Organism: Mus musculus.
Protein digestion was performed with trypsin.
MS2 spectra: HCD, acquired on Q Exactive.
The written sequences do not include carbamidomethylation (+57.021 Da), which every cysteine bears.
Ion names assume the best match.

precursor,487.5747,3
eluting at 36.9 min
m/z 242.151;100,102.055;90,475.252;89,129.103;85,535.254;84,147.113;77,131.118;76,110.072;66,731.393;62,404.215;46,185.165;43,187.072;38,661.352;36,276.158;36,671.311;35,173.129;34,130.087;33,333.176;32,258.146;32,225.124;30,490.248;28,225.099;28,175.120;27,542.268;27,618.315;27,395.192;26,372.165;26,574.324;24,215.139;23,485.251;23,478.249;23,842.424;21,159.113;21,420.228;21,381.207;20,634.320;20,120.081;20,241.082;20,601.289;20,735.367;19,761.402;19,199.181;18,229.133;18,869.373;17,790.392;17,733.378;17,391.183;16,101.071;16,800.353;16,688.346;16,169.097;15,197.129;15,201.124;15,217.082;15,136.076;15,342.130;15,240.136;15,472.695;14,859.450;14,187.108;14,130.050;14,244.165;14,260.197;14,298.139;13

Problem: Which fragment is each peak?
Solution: y1 +K 147.113, y2 +E 276.158, y3 +G 333.176, y4 +A 404.215, y5 +A 475.252, y6 +V 574.324, y7 +S 661.352, y8 +E 790.392, b2 +HS 225.099, b3 +F 372.165, b4 +I 485.251, b5 +G 542.268, b6 +E 671.311, b7 +E 800.353, y1-18 129.103, y1-17 130.087, y2-18 258.146, b8-18 869.373, internal VAA 242.151, immonium E 102.055, immonium H 110.072, immonium F 120.081

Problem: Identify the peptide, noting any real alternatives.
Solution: HSFIGEESVAAGEK, probability 99%

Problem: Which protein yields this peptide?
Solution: Inositol monophosphatase 1 (Impa1, O55023), residues 65 to 78.

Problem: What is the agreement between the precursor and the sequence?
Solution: The calculated m/z equals 487.5721; accordingly, the error equals +5.4 ppm.

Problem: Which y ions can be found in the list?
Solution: y1, y2, y3, y4, y5, y6, y7 and y8.

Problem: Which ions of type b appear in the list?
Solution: b2, b3, b4, b5, b6 and b7.